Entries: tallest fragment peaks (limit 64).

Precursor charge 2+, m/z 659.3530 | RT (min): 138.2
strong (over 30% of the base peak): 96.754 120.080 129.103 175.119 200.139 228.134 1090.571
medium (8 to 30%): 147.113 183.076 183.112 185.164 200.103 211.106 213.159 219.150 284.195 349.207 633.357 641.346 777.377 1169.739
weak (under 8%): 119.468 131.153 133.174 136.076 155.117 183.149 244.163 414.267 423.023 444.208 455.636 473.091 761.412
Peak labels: 200.139 is a2, 228.134 is b2, 1090.571 is y10, 129.103 is y1-H2O, 349.207 is y3, 211.106 is b2-NH3, 147.113 is y1, 633.357 is y6, 444.208 is b4, 761.412 is y7
Best match: NLDTLQNAVTTK
ID confidence: 99%
Other contenders: none found
Calculated mass: 1316.6936 Da; Precursor error: -1.6 ppm; Intensity explained: 47%; Bond coverage: 6 of 11; From protein: Cellular tumor antigen p53 (TRIADDRAFT_64021, B3RZS6); Residues: 451-462

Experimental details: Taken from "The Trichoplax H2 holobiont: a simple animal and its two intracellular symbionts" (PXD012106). Organism of origin: Trichoplax sp. H2. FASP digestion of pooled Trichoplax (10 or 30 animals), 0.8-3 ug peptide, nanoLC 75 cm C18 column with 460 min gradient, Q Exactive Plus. The sample: material: whole animals. The protease used was trypsin. Ions fragmented via HCD.